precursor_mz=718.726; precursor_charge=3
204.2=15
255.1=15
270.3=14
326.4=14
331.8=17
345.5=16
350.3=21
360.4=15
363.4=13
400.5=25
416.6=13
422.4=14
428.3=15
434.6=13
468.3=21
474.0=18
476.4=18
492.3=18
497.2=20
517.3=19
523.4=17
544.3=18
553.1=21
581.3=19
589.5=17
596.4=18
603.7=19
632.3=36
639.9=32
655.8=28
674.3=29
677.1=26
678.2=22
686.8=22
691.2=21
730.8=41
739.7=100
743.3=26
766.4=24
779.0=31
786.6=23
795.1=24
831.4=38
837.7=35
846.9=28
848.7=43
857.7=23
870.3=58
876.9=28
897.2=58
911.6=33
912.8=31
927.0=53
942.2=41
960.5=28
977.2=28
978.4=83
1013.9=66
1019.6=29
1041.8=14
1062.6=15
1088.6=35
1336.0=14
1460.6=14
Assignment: KAYWQPTSC[Carbamidomethyl]RPHLLLVGK [secure]
Molecular formula: C99H156N28O24S
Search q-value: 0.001
Protein match: ATPase family AAA domain-containing protein 2 (ATAD2, A0A8V0XR41)
Protein positions: 757-774
Measured neutral mass: 2153.156 Da
Annotated peaks:
204.2 → y_2
517.3 → y_9++
639.9 → b_10++
677.1 → b_5
691.2 → y_12++
739.7 → y_13++
870.3 → b_14++
927.0 → b_15++
978.4 → y_16++
1013.9 → y_17++

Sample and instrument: The sample was taken from Gallus gallus. SILAC labelling (Arg10, Lys8), chromosome scaffold isolation; LC-MS/MS on LTQ Orbitrap Velos with CID and ion trap MS2. The digestion used trypsin. Measurements were performed with LTQ Orbitrap Velos as the instrument. Expect fragment mass errors of up to 0.5 m/z.